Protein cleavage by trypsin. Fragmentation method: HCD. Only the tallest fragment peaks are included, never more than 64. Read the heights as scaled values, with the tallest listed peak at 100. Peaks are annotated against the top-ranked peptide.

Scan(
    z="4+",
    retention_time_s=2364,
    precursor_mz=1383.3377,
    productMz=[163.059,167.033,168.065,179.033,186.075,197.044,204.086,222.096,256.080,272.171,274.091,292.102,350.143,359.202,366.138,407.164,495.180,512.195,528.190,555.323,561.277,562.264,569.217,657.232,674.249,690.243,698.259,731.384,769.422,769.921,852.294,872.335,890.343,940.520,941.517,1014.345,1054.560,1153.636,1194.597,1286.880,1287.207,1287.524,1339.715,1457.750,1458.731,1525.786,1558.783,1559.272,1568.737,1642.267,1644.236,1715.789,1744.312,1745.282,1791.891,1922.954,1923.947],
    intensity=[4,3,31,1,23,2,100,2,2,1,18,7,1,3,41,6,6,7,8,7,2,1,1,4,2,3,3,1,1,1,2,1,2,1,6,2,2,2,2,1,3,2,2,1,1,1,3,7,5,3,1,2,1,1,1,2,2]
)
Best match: not identified